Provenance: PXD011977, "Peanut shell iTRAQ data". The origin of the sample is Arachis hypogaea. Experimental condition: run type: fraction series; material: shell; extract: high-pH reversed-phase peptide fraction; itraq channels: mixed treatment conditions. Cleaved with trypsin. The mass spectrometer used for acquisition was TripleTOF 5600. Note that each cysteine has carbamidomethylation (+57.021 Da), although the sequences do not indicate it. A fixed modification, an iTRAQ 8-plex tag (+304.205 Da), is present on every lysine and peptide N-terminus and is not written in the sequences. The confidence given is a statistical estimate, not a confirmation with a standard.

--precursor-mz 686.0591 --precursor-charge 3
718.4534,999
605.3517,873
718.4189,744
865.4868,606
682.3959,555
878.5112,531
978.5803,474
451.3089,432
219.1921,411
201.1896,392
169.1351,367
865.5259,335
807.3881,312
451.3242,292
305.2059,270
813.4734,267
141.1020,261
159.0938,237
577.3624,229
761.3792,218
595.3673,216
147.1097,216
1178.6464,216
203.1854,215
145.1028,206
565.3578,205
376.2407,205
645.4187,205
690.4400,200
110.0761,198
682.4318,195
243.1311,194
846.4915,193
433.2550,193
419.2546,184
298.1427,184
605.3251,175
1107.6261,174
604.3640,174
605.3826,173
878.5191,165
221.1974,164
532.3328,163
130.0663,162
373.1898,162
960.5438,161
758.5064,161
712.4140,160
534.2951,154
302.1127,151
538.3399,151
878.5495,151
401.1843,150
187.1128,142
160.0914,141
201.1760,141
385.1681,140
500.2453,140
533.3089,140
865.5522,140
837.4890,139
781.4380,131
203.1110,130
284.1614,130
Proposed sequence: ATGALFLEAPVSGSK 0.99
Molecular formula: C79[13C]14H154N22[15N]2O27 | Calculated monoisotopic mass: 2055.1826 Da | Share of listed intensity explained: 34% | Backbone bonds with an ion: 11 of 14 | Protein match: Glyoxylate/succinic semialdehyde reductase (Ahy_A08g038966, A0A445BUV7) | Position in protein: 169-183 | Taxon: Arachis hypogaea | Precursor neutral mass: 2055.155 Da
What each peak is: y1 451.32 | y2 538.34 | y3 595.37 | y4 682.40 | y6 878.52 | b1 376.24 | b4 605.35 | b5 718.45 | b6 865.49 | b7 978.58 | b8 1107.63 | b9 1178.65 | y3-H2O 577.36 | y13-H2O^2 781.44 | a5 690.44